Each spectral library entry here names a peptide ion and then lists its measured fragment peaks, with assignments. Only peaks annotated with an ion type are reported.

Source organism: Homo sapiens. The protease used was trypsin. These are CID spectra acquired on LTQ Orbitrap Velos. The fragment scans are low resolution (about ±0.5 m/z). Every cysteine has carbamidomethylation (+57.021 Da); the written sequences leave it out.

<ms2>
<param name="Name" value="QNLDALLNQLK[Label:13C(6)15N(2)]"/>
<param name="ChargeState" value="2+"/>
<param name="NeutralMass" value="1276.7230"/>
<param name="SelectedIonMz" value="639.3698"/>
<mz>225.09 243.20 268.30 338.23 356.24 379.33 396.32 453.18 454.21 455.25 493.35 510.26 511.25 524.28 525.21 542.23 637.37 655.41 719.50 736.47 737.49 750.42 768.42 790.39 807.46 808.56 865.44 866.39 922.53 923.50 1035.52 1036.54 1105.59 1106.65</mz>
<intensity>8 7 9 15 22 9 7 28 53 11 12 100 19 20 42 12 7 16 7 48 21 17 18 7 63 15 31 13 41 20 24 16 10 11</intensity>
<assignment>"b2-18" "b2" "y2" "b3-18" "b3" "y3-17" "y3" "b4-18" "b4-17" "b4-17 iso1" "y4-17" "y4" "y4 iso1" "b5-18" "b5-17" "b5" "b6-18" "b6" "y6-17" "y6" "y6 iso1" "b7-18" "b7" "y7-17" "y7" "y7 iso1" "b8-17" "b8-17 iso1" "y8" "y8 iso1" "y9" "y9 iso1" "b10-18" "b10-17"</assignment>
</ms2>
Probability: 99%

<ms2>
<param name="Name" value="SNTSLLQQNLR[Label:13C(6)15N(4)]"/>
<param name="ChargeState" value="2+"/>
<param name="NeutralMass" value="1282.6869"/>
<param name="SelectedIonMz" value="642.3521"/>
<mz>412.26 485.19 503.20 540.24 598.30 616.26 651.32 668.32 669.32 726.41 727.39 764.34 781.42 782.40 855.29 894.51 895.49 981.47 982.50 1082.45</mz>
<intensity>18 19 9 56 28 15 11 91 30 6 9 8 100 33 7 28 15 22 14 15</intensity>
<assignment>"y3" "b5-18" "b5" "y4" "b6-18" "b6" "y5-17" "y5" "y5 iso1" "b7-18" "b7-17" "y6-17" "y6" "y6 iso1" "b8-17" "y7" "y7 iso1" "y8" "y8 iso1" "b10-17 or y9"</assignment>
</ms2>
Probability: 99%

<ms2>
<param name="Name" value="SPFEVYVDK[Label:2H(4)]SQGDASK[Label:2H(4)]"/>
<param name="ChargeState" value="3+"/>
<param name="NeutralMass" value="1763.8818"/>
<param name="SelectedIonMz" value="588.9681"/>
<mz>277.11 309.17 332.24 443.18 461.06 472.24 481.24 560.00 603.43 652.96 678.26 696.25 717.52 723.41 790.70 828.29 839.61 937.35 943.31</mz>
<intensity>10 12 5 5 14 8 11 100 45 75 8 21 73 6 93 9 6 5 7</intensity>
<assignment>"y8^3" "y3" "b3" "b4-18" "b4" "y9^2" "y5" "y15^3 or b5" "y11^2" "y12^2" "y7-18" "y7" "y13^2" "b6" "y14^2" "y8" "y15^2" "b8" "y9"</assignment>
</ms2>
Probability: 99%

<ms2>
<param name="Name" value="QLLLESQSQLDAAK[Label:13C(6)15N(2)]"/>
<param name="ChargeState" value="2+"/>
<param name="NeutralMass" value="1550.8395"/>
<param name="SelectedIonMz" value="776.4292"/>
<mz>297.19 337.25 338.25 355.24 412.26 451.36 468.23 525.21 579.26 580.20 597.24 653.40 740.41 741.38 795.29 851.47 868.36 869.41 899.20 937.42 955.41 956.36 1009.43 1010.42 1066.48 1084.42 1085.40 1123.41 1197.48 1198.45 1237.59 1308.52 1309.64 1310.55 1311.60 1379.60 1380.51</mz>
<intensity>5 7 11 18 9 10 5 16 12 13 7 10 56 22 5 15 18 7 8 7 100 47 6 10 10 70 28 6 34 20 7 7 7 26 16 5 6</intensity>
<assignment>"y3" "b3-18" "b3-17" "b3" "y4" "b4-17" "b4" "y5" "b5-18" "b5-17" "b5" "y6" "y7" "y7 iso1" "b7-17" "y8-17" "y8" "y8 iso1" "b8" "y9-18" "y9" "y9 iso1" "b9-18" "b9-17" "y10-18" "y10" "y10 iso1" "b10-17" "y11" "y11 iso1" "b11-18" "b12-18" "b12-17" "y12" "y12 iso1" "b13-18" "b13-17"</assignment>
</ms2>
Probability: 99%

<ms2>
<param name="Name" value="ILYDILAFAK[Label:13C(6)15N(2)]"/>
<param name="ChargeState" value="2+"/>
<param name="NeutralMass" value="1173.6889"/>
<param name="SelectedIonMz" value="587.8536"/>
<mz>199.12 227.14 362.28 373.26 390.28 444.23 505.18 557.28 558.22 618.31 670.36 671.35 731.53 785.42 786.43 802.47 948.42 1061.51 1062.50</mz>
<intensity>12 10 2 5 2 14 6 16 5 5 10 2 7 19 7 3 100 6 4</intensity>
<assignment>"a2" "b2" "a3" "y3" "b3" "y4" "b4" "y5" "y5 iso1" "b5" "y6" "y6 iso1" "b6" "y7" "y7 iso1" "b7" "y8" "y9" "y9 iso1"</assignment>
</ms2>
Probability: 99%

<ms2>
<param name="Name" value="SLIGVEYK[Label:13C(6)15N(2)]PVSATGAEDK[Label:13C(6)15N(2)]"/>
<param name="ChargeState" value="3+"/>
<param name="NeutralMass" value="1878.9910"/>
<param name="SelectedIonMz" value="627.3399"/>
<mz>560.80 599.24 641.43 699.38 706.00 755.52 784.03 786.37 787.34 840.62 982.43</mz>
<intensity>31 5 9 7 32 24 100 11 4 54 7</intensity>
<assignment>"y16^3" "b6" "y12^2" "y7" "y13^2 or b14^2" "y14^2" "y15^2" "y8" "y8 iso1" "y16^2" "y10"</assignment>
</ms2>
Probability: 99%